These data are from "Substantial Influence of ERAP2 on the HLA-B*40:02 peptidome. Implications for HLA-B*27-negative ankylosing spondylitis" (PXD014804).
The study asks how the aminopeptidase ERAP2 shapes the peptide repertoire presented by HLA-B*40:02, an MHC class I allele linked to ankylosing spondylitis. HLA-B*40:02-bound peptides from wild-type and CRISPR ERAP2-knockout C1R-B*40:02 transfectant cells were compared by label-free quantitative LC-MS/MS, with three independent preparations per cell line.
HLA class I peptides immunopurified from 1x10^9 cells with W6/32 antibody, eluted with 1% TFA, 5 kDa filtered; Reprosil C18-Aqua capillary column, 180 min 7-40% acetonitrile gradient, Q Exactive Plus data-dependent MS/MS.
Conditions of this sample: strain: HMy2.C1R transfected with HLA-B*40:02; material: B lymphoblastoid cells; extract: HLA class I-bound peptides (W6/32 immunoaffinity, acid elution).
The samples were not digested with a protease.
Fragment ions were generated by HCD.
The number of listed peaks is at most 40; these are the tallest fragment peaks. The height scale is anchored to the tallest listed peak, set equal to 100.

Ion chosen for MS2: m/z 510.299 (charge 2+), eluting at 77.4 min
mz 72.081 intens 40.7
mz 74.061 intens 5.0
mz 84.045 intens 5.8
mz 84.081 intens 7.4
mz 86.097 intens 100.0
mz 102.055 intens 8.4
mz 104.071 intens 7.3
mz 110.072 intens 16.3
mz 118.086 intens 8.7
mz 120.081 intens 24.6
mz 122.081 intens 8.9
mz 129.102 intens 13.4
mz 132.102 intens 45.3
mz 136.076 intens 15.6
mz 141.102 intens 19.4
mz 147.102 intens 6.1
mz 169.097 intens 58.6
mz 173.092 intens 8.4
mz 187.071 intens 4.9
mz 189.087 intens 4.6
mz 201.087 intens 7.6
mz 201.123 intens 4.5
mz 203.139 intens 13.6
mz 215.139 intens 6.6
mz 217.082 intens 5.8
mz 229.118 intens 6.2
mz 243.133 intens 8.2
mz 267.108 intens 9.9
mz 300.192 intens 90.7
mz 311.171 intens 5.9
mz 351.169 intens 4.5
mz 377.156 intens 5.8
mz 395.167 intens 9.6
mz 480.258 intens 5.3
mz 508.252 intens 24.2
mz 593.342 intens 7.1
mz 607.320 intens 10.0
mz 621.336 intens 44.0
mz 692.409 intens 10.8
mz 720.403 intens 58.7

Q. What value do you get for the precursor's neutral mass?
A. The m/z less the proton mass (1.00728), all multiplied by 2, is 1018.583 Da.

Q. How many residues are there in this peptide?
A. 9 residues long.

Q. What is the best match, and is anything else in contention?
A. HEQILVPAL
Estimated confidence: very high, 99%

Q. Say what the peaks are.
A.
  132.10 y(1) +L
  203.14 y(2) +A
  300.19 y(3) +P
  267.11 b(2) +HE
  395.17 b(3) +Q
  508.25 b(4) +I
  621.34 b(5) +L
  311.17 b(5)++
  720.40 b(6) +V
  377.16 b(3)-H2O
  480.26 a(4)
  593.34 a(5)
  692.41 a(6)
  141.10 int PA-CO
  169.10 int PA
  72.08 immonium V
  84.05 immonium E-H2O
  86.10 immonium L/I
  102.06 immonium E
  110.07 immonium H

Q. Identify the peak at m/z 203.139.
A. m/z 203.139 is assigned as y(2), that is, the last 2 residues (AL), charge 1+.

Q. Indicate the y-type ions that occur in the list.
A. y1, y2 and y3.

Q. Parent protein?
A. Arrestin domain-containing protein 1 (ARRDC1, Q8N5I2), residues 239 to 247.

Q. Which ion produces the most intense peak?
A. Ion: immonium L/I. m/z: 86.097. Corresponds to the immonium ion of leucine or isoleucine.